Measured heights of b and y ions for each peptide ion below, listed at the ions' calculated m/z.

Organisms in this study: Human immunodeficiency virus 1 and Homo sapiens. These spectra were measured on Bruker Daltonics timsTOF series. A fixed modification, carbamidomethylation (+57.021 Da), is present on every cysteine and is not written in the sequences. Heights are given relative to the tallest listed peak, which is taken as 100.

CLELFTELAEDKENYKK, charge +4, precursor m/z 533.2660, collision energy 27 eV
403.165/50.5 (b3),438.271/32.6 (y3),462.743/46.3 (y7 2+),516.249/32.6 (b4),527.264/48.4 (y8 2+)
552.314/41.1 (y4),562.783/100.0 (y9 2+),619.325/58.9 (y10 2+),681.357/38.9 (y5),734.370/38.9 (y12 2+)
809.452/28.4 (y6),924.479/26.3 (y7),1124.558/26.3 (y9)

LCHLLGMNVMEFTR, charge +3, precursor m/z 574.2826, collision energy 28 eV
274.122/74.2 (b2),319.178/37.9 (b5 2+),411.181/80.3 (b3),423.235/47.0 (y3),470.231/45.5 (b8 2+)
542.749/56.1 (y9 2+),552.278/86.4 (y4),637.349/36.4 (b5),649.806/75.8 (b11 2+),683.318/62.1 (y5)
694.370/77.3 (b6),825.411/42.4 (b7),896.429/100.0 (y7),939.454/77.3 (b8)

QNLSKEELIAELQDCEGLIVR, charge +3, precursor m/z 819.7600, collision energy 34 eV
274.187/33.9 (y2),387.271/45.9 (y3),415.206/31.2 (b7 2+),443.225/38.5 (b4),471.748/47.7 (b8 2+)
500.355/76.1 (y4),528.290/47.7 (b9 2+),545.271/77.1 (y9 2+),557.377/43.1 (y5),563.809/45.9 (b10 2+)
601.814/36.7 (y10 2+),628.330/39.5 (b11 2+),666.335/100.0 (y11 2+),684.872/56.9 (b12 2+),686.420/24.8 (y6)
701.853/48.6 (y12 2+),748.901/49.5 (b13 2+),758.395/24.8 (y13 2+),806.415/23.9 (b14 2+),814.937/48.6 (y14 2+)
846.450/56.0 (y7),942.489/26.6 (b8),950.951/47.7 (b16 2+),961.477/35.8 (y8),979.462/30.3 (b17 2+)
1036.004/30.3 (b18 2+),1089.536/22.9 (y9),1092.546/42.2 (b19 2+),1126.610/45.9 (b10),1202.620/24.8 (y10)
1255.653/39.5 (b11),1331.662/33.0 (y11),1368.737/31.2 (b12)

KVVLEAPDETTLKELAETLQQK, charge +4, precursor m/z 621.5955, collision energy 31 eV
403.230/64.4 (y3),440.323/81.3 (b4),491.266/69.5 (b9 2+),516.314/78.0 (y4),569.366/52.5 (b5)
594.335/76.3 (y10 2+),617.362/100.0 (y5),640.403/49.1 (b6),650.877/89.8 (y11 2+),701.401/64.4 (y12 2+)
746.404/76.3 (y6),751.925/55.9 (y13 2+),816.446/67.8 (y14 2+),817.441/69.5 (y7),852.483/69.5 (b8)
869.485/81.3 (b16 2+),873.960/74.6 (y15 2+),922.486/78.0 (y16 2+),930.525/88.1 (y8),1022.526/91.5 (y18 2+)
1079.068/62.7 (y19 2+)

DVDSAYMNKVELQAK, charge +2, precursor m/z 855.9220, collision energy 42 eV
330.130/68.0 (b3),346.208/96.0 (y3),417.162/68.0 (b4),459.293/64.0 (y4),488.199/100.0 (b5)
588.335/72.0 (y5),651.262/88.0 (b6),687.404/50.0 (y6),782.303/96.0 (b7),815.499/54.0 (y7)
929.541/76.0 (y8),1223.645/72.0 (y10),1365.635/60.0 (b12)

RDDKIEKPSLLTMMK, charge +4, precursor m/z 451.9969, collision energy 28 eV
272.135/20.7 (b2),278.153/23.0 (y2),314.674/30.9 (b5 2+),368.708/21.2 (y6 2+),379.196/13.8 (b6 2+)
387.162/100.0 (b3),409.194/50.7 (y3),443.243/54.8 (b7 2+),491.769/18.0 (b8 2+),510.241/60.4 (y4)
515.257/63.1 (b4),524.798/27.2 (y9 2+),535.285/13.4 (b9 2+),591.828/76.5 (b10 2+),623.326/63.1 (y5)
628.341/24.0 (b5),645.862/25.8 (y11 2+),648.370/24.4 (b11 2+),698.893/25.8 (b12 2+),736.410/21.7 (y6)
757.384/47.0 (b6),764.414/12.9 (b13 2+),767.423/16.1 (y13 2+),823.442/17.1 (y7),885.479/14.3 (b7)
920.494/29.0 (y8),1069.564/54.8 (b9)

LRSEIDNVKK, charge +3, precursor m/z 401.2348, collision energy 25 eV
243.637/5.2 (b4 2+),270.192/3.6 (b2),275.208/4.3 (y2),357.224/4.6 (b3),374.276/7.2 (y3)
486.267/100.0 (b4),488.319/14.4 (y4),528.296/6.0 (b9 2+),544.807/6.3 (y9 2+),599.351/29.2 (b5)
603.346/26.7 (y5),714.378/21.6 (b6),716.430/12.7 (y6),828.421/5.3 (b7),845.473/5.5 (y7)
927.489/3.8 (b8)

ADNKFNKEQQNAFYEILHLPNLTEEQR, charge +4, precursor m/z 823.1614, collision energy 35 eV
301.114/35.7 (b3),303.178/44.0 (y2),493.749/86.9 (y8 2+),538.262/84.5 (b9 2+),550.291/36.9 (y9 2+)
561.263/61.9 (y4),602.291/46.4 (b10 2+),618.820/61.9 (y10 2+),659.313/54.8 (b11 2+),662.310/45.2 (y5)
690.321/81.0 (b6),694.831/60.7 (b12 2+),731.904/52.4 (y12 2+),768.365/79.8 (b13 2+),775.394/42.8 (y6)
796.426/59.5 (y13 2+),889.437/44.0 (y7),951.491/88.1 (y15 2+),970.961/36.9 (b16 2+),986.490/100.0 (y8)
987.010/47.6 (y16 2+),1027.503/65.5 (b17 2+),1044.031/36.9 (y17 2+),1075.517/53.6 (b9),1096.032/41.7 (b18 2+)
1099.574/41.7 (y9),1108.061/32.2 (y18 2+),1152.574/36.9 (b19 2+),1236.611/53.6 (y20 2+),1258.122/41.7 (b21 2+)

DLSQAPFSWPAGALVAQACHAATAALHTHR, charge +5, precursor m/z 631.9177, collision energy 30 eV
229.118/58.5 (b2),275.646/77.3 (y4 2+),444.209/73.6 (b4),489.267/84.9 (y9 2+),515.246/54.7 (b5)
550.284/56.6 (y4),593.315/83.0 (y11 2+),708.849/86.8 (y13 2+),734.406/58.5 (y6),759.367/98.1 (b7)
772.879/66.0 (y14 2+),808.397/67.9 (y15 2+),846.399/50.9 (b8),857.931/79.2 (y16 2+),914.473/100.0 (y17 2+)
949.992/94.3 (y18 2+),1014.021/66.0 (y20 2+)

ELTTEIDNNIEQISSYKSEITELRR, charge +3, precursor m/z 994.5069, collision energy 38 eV
344.182/31.2 (b3),394.243/44.0 (y6 2+),444.304/37.6 (y3),445.229/27.2 (b4),502.280/64.0 (y8 2+)
566.328/38.4 (y9 2+),574.272/31.2 (b5),687.356/30.4 (b6),734.891/37.6 (y12 2+),787.478/24.8 (y6)
791.433/63.2 (y13 2+),802.383/35.2 (b7),855.463/26.4 (y14 2+),919.984/35.2 (y15 2+),976.526/28.0 (y16 2+)
989.984/40.8 (b17 2+),1033.547/26.4 (y17 2+),1090.569/50.4 (y18 2+),1143.553/26.4 (b10),1148.082/100.0 (y19 2+)
1154.563/28.0 (b20 2+),1204.624/41.6 (y20 2+),1205.087/23.2 (b21 2+),1319.670/42.4 (y22 2+),1370.193/30.4 (y23 2+)

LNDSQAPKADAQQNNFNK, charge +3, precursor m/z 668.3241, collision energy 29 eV
261.156/71.6 (y2),343.161/100.0 (b3),408.224/41.2 (y3),430.193/26.5 (b4),446.717/31.4 (y7 2+)
482.236/42.2 (y8 2+),520.754/38.2 (b10 2+),522.267/33.3 (y4),539.749/44.1 (y9 2+),558.252/26.5 (b5)
620.302/65.7 (b12 2+),629.289/28.4 (b6),636.310/46.1 (y5),639.315/25.5 (y11 2+),684.331/69.6 (b13 2+)
687.842/99.0 (y12 2+),723.360/45.1 (y13 2+),764.369/26.5 (y6),787.390/63.7 (y14 2+),830.906/58.8 (y15 2+)
888.419/71.6 (y16 2+),892.427/38.2 (y7),945.440/43.1 (y17 2+),963.464/30.4 (y8),1078.491/30.4 (y9)

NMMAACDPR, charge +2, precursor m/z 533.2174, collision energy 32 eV
246.091/16.4 (b2),272.172/100.0 (y2),377.131/26.0 (b3),387.199/31.5 (y3),448.168/25.5 (b4)
547.229/17.6 (y4),618.266/25.5 (y5),689.304/61.8 (y6),820.344/63.0 (y7)